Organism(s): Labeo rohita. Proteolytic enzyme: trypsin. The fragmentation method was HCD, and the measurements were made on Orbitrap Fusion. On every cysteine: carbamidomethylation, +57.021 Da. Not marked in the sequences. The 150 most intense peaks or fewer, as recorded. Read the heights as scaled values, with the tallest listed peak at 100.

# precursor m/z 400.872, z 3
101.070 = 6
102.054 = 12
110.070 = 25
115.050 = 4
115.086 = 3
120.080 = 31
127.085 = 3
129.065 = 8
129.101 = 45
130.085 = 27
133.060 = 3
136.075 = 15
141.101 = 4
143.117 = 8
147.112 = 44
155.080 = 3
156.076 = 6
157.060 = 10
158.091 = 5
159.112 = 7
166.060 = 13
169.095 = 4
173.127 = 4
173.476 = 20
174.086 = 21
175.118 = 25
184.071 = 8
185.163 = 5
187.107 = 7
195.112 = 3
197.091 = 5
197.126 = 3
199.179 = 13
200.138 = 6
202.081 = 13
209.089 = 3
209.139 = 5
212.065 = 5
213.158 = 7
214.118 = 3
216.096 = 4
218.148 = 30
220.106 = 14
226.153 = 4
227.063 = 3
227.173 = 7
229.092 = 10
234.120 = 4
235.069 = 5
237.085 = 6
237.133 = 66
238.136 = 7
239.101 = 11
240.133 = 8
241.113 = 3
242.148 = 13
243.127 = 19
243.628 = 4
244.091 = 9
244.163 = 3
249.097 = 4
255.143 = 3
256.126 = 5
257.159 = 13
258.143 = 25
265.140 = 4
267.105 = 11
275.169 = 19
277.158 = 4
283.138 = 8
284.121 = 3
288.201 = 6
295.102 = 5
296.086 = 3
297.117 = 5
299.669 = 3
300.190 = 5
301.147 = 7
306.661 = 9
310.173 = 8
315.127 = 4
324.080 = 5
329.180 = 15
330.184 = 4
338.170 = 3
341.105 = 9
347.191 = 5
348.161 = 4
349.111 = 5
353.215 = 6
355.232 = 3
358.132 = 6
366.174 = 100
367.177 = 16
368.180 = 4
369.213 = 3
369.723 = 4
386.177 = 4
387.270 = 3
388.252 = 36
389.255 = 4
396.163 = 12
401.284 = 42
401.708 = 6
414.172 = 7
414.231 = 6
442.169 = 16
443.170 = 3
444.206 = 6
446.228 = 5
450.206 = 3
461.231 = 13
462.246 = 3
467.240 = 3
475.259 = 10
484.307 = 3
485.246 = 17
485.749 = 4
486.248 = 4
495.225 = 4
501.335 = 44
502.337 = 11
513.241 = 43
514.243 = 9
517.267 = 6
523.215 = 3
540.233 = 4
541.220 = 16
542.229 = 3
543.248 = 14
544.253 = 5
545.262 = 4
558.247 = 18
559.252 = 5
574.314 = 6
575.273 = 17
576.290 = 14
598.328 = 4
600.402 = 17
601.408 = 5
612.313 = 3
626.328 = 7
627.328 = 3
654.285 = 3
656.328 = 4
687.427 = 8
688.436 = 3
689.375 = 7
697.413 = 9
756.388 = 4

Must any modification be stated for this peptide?
None to report.

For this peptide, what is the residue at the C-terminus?
Lysine, written K.

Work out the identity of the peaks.
y1 147.11
y2 218.15
y3 347.19
y4 461.23
y5 575.27
b2 237.13
b3 366.17
b4 513.24
b5 626.33
y1-H2O 129.10
y1-NH3 130.09
y2-H2O 200.14
y3-H2O 329.18
y4-NH3 444.21
y5-NH3 558.25
b3-H2O 348.16
a2 209.14
a4 485.25
a5 598.33
NEA-H2O internal 297.12
NEA internal 315.13
NNE internal 358.13
HEF-H2O internal 396.16
HEF internal 414.17
imm E 102.05
imm H 110.07
imm F 120.08
b2 isotope 238.14
y3-H2O isotope 330.18
b3 isotope 367.18
b3 2nd isotope 368.18
a4 isotope 486.25
b4 isotope 514.24
y5-NH3 isotope 559.25
b5 isotope 627.33

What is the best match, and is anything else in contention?
- VHEFLNNEAK (confidence 99%)

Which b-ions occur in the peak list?
b2, b3, b4 and b5.

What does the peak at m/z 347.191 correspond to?
The peak at m/z 347.191 is assigned to y3, which represents the last 3 residues (EAK), charge 1+.

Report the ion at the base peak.
Ion b3 is the peak at m/z 366.174: the first 3 residues (VHE), charge 1+.

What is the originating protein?
6-phosphogluconate dehydrogenase, decarboxylating (H4Q32_015648, A0ABQ8LG38), residues 67 to 76.